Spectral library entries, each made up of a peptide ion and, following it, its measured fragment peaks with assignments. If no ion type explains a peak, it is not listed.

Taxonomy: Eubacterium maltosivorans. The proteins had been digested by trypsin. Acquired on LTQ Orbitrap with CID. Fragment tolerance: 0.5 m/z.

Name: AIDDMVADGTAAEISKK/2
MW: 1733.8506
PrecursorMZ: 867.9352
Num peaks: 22
424.15 14 y_8^2
457.18 8 y_4-H2O
546.03 12 b_5
604.44 17 y_5
605.31 8 y_5 iso1
617.29 10 a_6
645.06 35 b_6
660.95 15 y_13^2
716.08 21 b_7
718.31 12 y_14^2
746.39 19 y_7
776.16 59 y_15^2
858.55 98 prec-H2O^2
904.40 100 y_9
1002.46 8 y_10-NH3
1019.52 51 y_10
1060.23 20 b_11
1090.69 57 y_11
1091.71 28 y_11 iso1
1113.46 10 b_12-H2O
1189.56 68 y_12
1260.44 8 b_13
Reliability: near certain

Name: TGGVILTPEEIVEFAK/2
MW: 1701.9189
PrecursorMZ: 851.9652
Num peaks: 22
314.98 12 b_4
400.14 3 a_5
410.30 3 b_5-H2O
428.28 8 b_5
513.32 6 a_6
523.47 19 b_6-H2O
541.25 17 b_6
614.49 4 a_7
624.28 20 b_7-H2O
642.39 18 b_7
694.81 10 y_12^2
817.34 3 y_7-H2O
842.87 16 prec-H2O^2
1061.45 100 y_9
1062.51 3 y_9 iso1
1162.69 88 y_10
1257.72 3 y_11-H2O
1275.83 35 y_11
1388.55 23 y_12
1485.78 3 b_14
1486.70 2 b_14 iso1
1556.85 2 b_15
Reliability: near certain

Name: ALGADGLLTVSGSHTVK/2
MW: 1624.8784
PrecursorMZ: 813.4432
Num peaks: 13
410.30 11 b_5-H2O
485.31 25 b_6
571.60 26 y_11^2 or y_5
600.01 100 y_12^2
628.33 61 y_6
629.32 11 y_6 iso1
692.99 29 y_14^2
715.25 39 y_7
804.86 68 prec-H2O^2
893.63 14 b_10-H2O
915.48 82 y_9
1028.68 70 y_10
1198.89 40 y_12
Reliability: near certain

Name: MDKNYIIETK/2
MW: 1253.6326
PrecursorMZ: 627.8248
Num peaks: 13
248.38 32 y_2
359.32 26 y_3-H2O
489.38 33 b_4
490.52 43 y_4
505.07 43 y_8^2
562.39 34 y_9^2
618.35 100 prec-H2O^2
652.30 26 b_5
765.61 27 b_6
766.53 35 y_6
861.41 8 b_7-NH3
880.45 65 y_7
1007.55 21 b_8
Reliability: near certain